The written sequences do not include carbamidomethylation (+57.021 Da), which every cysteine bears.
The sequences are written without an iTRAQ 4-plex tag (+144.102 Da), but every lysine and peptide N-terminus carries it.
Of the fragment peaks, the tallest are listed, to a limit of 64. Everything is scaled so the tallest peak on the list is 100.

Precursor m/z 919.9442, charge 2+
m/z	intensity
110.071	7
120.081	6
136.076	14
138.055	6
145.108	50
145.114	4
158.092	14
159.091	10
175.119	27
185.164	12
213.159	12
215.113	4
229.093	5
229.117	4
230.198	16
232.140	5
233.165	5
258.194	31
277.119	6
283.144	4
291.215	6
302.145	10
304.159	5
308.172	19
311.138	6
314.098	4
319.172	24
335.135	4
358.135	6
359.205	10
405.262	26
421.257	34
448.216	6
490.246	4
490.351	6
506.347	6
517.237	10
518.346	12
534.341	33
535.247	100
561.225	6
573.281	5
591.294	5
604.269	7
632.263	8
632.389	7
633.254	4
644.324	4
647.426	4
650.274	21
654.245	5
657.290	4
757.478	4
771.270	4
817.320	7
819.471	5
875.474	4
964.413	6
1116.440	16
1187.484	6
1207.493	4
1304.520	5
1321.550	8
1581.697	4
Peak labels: 175.12 [y1], 232.14 [y2], 319.17 [y3], 448.22 [y4], 535.25 [y5], 650.27 [y6], 964.41 [y8], 1207.49 [y10], 1321.55 [y11], 1581.70 [y13], 258.19 [b1], 405.26 [b2], 518.35 [b3], 632.39 [b4], 875.47 [b6], 158.09 [y1-NH3], 215.11 [y2-NH3], 302.15 [y3-NH3], 517.24 [y5-H2O], 632.26 [y6-H2O], 633.25 [y6-NH3], 1304.52 [y11-NH3], 230.20 [a1], 490.35 [a3], 229.09 [int(NN)], 358.14 [int(NNE)], 120.08 [imm(F)], 159.09 [imm(W)], 145.11 [tag ion]
Peptide call: IFINNEWQN(+0.98)SESGR, 0.99
Mods: deamidation on N9
Theoretical neutral mass: 1837.8717 Da
Error: +1.2 ppm
Share of listed intensity explained: 60%
Cleavages seen: 11 of 13
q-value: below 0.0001
Measured neutral mass: 1837.874 Da
Order taken from the database: N5-E6, W7-Q8

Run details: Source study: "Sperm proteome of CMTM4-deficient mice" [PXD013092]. Biological source: Mus musculus. The sample: material: sperm; itraq mix: Cmtm4 knockout and wild type. Protease for the digest: trypsin. Instrument = Q Exactive.